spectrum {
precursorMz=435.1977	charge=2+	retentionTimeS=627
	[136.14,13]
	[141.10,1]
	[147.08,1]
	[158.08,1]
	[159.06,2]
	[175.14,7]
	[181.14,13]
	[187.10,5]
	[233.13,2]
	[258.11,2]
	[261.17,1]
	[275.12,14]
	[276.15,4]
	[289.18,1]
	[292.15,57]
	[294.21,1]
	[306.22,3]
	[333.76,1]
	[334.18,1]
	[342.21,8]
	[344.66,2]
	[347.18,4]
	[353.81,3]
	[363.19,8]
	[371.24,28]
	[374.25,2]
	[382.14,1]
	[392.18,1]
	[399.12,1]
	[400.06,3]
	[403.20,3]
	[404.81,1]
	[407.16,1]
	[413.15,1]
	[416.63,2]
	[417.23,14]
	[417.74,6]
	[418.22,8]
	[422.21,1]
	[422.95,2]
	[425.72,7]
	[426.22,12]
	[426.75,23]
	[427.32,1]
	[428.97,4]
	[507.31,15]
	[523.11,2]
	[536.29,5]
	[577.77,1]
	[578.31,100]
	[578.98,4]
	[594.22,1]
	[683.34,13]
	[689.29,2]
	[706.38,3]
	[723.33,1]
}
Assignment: YQAC(+57.02)ATR (confidence 99%)
PTMs: carbamidomethylation on C4; Formula: C35H56N12O12S; Precursor error: -6.1 ppm; Backbone bonds with an ion: 6 of 6; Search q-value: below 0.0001; From protein: Ubiquinol-cytochrome C reductase hinge domain-containing protein (AB1Y20_020335, A0AB34JTB6); Order taken from the database: none
Explained peaks:
- 578.31: y5+
- 292.15: b2+
- 507.31: y4+
- 275.12: b2-NH3+
- 426.22: parent-H2O++
- 363.19: b3+
- 175.14: y1+
- 347.18: y3+
- 276.15: y2+
- 353.81: y6++
- 706.38: y6+

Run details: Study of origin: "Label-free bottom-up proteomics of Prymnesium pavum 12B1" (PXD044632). Organism(s): Prymnesium parvum. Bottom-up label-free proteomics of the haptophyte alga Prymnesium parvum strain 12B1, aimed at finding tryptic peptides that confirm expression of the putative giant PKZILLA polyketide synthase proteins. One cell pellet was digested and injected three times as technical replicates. The sample: strain: 12B1; material: lyophilized cell pellet; extract: tryptic peptides (urea/SDS lysate). Cleavage enzyme: trypsin. Spectra from Orbitrap Fusion, fragmentation method CID. Fragment masses are of low resolution, good to about 0.5 m/z.